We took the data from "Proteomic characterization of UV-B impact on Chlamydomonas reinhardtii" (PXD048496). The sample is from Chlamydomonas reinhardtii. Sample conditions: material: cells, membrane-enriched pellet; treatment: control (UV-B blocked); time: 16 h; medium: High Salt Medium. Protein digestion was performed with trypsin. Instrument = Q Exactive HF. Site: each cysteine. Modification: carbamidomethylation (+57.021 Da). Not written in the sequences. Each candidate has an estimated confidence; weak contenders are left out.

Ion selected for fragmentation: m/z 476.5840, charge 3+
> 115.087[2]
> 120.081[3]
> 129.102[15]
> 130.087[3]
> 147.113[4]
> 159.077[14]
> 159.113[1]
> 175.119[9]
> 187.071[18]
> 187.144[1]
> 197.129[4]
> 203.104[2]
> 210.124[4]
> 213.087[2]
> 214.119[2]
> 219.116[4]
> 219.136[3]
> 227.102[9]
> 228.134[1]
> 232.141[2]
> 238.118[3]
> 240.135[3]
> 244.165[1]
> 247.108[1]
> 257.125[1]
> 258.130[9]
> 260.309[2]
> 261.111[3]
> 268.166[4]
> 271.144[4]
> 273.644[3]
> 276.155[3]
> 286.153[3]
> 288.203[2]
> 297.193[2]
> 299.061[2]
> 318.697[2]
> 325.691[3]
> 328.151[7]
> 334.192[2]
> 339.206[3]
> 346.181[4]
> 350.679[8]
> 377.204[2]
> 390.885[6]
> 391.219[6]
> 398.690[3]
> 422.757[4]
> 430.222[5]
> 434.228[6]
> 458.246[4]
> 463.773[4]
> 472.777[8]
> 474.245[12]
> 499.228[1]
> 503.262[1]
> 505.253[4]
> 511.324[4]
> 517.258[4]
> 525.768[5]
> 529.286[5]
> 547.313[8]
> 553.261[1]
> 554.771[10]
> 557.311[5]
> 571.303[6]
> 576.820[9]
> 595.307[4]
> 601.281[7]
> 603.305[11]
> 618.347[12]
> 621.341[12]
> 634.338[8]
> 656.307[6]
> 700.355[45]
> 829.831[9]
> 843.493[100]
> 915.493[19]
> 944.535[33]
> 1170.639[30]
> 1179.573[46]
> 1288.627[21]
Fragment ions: {"129.102": "y1-H2O", "130.087": "y1-NH3", "147.113": "y1", "159.077": "a2", "187.071": "b2", "227.102": "int(PE)", "240.135": "int(AAP)", "276.155": "y2", "297.193": "int(PKA)", "328.151": "int(PET)", "377.204": "y3", "390.885": "y11³⁺", "391.219": "y11³⁺ 13C", "434.228": "y4", "463.773": "y9-H2O²⁺", "472.777": "y9²⁺", "547.313": "y5", "576.820": "y11-H2O²⁺", "618.347": "y6", "621.341": "y12²⁺", "843.493": "y8", "944.535": "y9", "1170.639": "y11"}
Putative IDs:
1. DAAPETPKALGTEK | secure, 99%
Molecular formula: C61H102N16O23 | Error: -0.1 ppm | Explained intensity: 47% | Bonds covered: 10 of 13 | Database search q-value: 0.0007 | Source protein: 3-hydroxyacyl-[acyl-carrier-protein] dehydratase (CHLRE_03g208050v5, A0A2K3DYV4) | Position in protein: 33-46 | Taxon: Chlamydomonas reinhardtii | Neutral mass: 1426.730 Da | Termini: one end was not made by the enzyme | Order taken from the database: D1-A2, P4-E5, P7-K8